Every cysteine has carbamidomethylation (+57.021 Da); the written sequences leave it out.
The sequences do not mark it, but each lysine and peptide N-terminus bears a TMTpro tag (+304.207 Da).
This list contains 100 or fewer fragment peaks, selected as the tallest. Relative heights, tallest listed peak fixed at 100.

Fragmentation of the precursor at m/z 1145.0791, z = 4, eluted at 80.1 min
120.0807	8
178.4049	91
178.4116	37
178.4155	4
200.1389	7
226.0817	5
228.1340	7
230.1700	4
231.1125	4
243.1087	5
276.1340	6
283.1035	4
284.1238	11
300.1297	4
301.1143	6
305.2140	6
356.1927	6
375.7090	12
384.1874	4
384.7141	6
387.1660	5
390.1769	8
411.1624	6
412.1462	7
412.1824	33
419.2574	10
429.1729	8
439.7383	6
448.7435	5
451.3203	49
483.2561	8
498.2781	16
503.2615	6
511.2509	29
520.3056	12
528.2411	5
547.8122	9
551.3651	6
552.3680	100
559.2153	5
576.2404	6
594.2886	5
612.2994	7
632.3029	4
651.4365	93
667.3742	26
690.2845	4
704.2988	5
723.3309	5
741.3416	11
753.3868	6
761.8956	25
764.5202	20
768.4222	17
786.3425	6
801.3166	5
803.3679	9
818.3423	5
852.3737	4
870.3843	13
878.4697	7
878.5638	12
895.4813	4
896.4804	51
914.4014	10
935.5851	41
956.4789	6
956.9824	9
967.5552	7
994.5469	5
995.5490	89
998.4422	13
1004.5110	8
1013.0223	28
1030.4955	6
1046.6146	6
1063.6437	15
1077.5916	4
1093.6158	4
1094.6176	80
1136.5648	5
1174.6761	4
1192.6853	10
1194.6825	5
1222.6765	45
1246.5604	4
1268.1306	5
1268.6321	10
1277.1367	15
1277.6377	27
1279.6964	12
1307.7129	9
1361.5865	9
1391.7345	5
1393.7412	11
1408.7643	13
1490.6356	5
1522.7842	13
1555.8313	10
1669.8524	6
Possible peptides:
1. NTFTQVVQGNEFQNIPGEQVTEEQFTDEQGNIVTK, high, 99%
Modified residues: only the fixed ones; Molecular formula: C187[13C]14H312N48[15N]4O69; Calculated mass: 4576.2855 Da; Mass error: +0.4 ppm; Intensity explained: 68%; Protein: Ankyrin-1 (ANK1, P16157); Location: 1791-1825; Neutral mass: 4576.287 Da; Residues the ladder does not order: Q13-I15, P16-Q24
Fragment matches: 120.0807 [F immonium] | 200.1389 [internal QV-CO] | 228.1340 [internal QV] | 243.1087 [internal QN] | 276.1340 [internal FQ] | 283.1035 [internal GNE-H2O] | 284.1238 [internal PGE] | 300.1297 [internal QGN] | 301.1143 [internal GNE] | 305.2140 [tag ion] | 356.1927 [internal QNI] | 390.1769 [internal FQN] | 412.1824 [internal PGEQ] | 419.2574 [b1] | 429.1729 [internal QGNE] | 451.3203 [y1] | 503.2615 [internal FQNI] | 511.2509 [internal PGEQV] | 520.3056 [b2] | 552.3680 [y2] | 612.2994 [internal PGEQVT] | 651.4365 [y3] | 667.3742 [b3] | 764.5202 [y4] | 768.4222 [b4] | 878.4697 [b5-H2O] | 878.5638 [y5] | 896.4804 [b5] | 935.5851 [y6] | 967.5552 [a6] | 995.5490 [b6] | 1046.6146 [y7-NH3] | 1063.6437 [y7] | 1077.5916 [b7-NH3] | 1094.6176 [b7] | 1174.6761 [y8-H2O] | 1192.6853 [y8] | 1194.6825 [a8] | 1222.6765 [b8] | 1268.1306 [y20-H2O^2] | 1268.6321 [y20-NH3^2] | 1277.1367 [y20^2] | 1277.6377 [y20^2+i] | 1279.6964 [b9] | 1307.7129 [y9] | 1391.7345 [y10-NH3] | 1393.7412 [b10] | 1408.7643 [y10] | 1522.7842 [b11] | 1555.8313 [y11] | 1669.8524 [b12]

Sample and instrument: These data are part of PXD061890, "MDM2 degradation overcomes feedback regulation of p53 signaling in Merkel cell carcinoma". Organism(s): Homo sapiens. Proteins were proteolysed with trypsin. Which instrument and fragmentation? Orbitrap Fusion Lumos and HCD.